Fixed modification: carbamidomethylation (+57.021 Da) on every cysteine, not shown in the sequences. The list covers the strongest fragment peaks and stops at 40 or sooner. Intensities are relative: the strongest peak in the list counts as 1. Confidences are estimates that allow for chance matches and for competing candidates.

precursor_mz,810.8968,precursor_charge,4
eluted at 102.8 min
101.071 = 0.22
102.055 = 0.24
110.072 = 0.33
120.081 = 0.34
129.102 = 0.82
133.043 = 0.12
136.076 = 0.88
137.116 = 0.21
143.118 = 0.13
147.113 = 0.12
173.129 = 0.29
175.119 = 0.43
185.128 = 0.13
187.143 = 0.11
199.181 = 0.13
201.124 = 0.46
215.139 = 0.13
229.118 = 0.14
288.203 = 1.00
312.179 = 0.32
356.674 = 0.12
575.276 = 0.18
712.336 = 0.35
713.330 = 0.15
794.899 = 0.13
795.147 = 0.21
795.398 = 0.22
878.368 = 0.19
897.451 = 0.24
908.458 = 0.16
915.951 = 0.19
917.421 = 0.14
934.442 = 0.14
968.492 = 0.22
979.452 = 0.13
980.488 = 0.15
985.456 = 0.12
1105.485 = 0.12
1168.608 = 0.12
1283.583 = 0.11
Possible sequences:
  SRAEAESM[Oxidation]YQIKYEELQSLAGKHGDDLR, 90%
Mods: oxidation on M8
Elemental formula: C137H218N40O49S
Bonds covered: 9 of 27
Protein: Keratin, type II cytoskeletal 8 (KRT8, P05787)
Location: 274-301
Species: Homo sapiens
Labelled peaks: 101.071 [immonium Q], 102.055 [immonium E], 110.072 [immonium H], 136.076 [immonium Y], 173.129 [int SL-CO], 175.119 [y(1)], 185.128 [int LA], 201.124 [int SL], 229.118 [int DL], 288.203 [y(2)], 356.674 [y(6)^2], 575.276 [y(5)], 712.336 [y(6)], 713.330 [b(7)-H2O], 794.899 [precursor-CH4SO^4], 795.147 [precursor-CH4SO^4 iso1], 795.398 [precursor-CH4SO^4 iso2], 878.368 [b(8)], 897.451 [y(8)], 915.951 [y(16)^2], 968.492 [y(9)], 1105.485 [b(10)-CH4SO], 1168.608 [y(11)]

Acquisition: The sample was obtained from Homo sapiens. Cleavage enzyme: trypsin. For these spectra the fragmentation method was HCD.